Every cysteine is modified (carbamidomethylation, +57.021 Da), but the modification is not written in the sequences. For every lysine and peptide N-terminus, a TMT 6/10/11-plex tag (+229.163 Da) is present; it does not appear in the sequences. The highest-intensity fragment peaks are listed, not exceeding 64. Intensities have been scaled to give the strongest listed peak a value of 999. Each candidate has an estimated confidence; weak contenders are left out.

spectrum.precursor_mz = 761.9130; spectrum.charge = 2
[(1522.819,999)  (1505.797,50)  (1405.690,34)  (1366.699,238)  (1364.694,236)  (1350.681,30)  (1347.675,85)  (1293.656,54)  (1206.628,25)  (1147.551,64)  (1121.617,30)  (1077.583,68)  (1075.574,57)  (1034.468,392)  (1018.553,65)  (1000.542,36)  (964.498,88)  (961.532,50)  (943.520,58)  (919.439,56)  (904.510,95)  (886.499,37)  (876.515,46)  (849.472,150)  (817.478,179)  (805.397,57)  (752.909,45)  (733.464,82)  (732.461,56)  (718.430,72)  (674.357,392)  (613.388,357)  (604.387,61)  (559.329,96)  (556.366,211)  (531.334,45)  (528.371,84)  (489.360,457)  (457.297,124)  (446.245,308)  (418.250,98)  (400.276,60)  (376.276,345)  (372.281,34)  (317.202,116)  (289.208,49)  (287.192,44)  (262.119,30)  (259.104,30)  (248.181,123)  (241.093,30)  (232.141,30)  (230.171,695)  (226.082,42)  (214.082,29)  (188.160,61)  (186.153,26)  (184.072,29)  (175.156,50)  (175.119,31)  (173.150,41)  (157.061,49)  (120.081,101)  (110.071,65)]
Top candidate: SEIDMNDIK
Est. probability: 0.99
Alternatives: none
Theoretical neutral mass: 1521.8114 Da | Intensity explained: 59% | Backbone bonds with an ion: 8 of 8 | From protein: Annexin A1 (ANXA1, P04083) | Residues: 304-312 | Measured neutral mass: 1521.811 Da
Matched peaks:
| m/z | ion |
|---|---|
| 230.171 | whole tag |
| 289.208 | a1 |
| 317.202 | b1 |
| 376.276 | y1 |
| 418.250 | a2 |
| 446.245 | b2 |
| 489.360 | y2 |
| 531.334 | a3 |
| 559.329 | b3 |
| 604.387 | y3 |
| 674.357 | b4 |
| 718.430 | y4 |
| 752.909 | precursor-H2O++ |
| 805.397 | b5 |
| 849.472 | y5 |
| 919.439 | b6 |
| 964.498 | y6 |
| 1034.468 | b7 |
| 1077.583 | y7 |
| 1147.551 | b8 |
| 1206.628 | y8 |
| 1522.819 | precursor |

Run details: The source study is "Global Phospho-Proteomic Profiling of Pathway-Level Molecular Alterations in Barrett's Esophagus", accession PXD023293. The sample was obtained from Homo sapiens. Digest: trypsin. Analysis was carried out on Q Exactive HF-X. Fragment peaks have been charge-reduced to 1+ wherever their charge could be determined.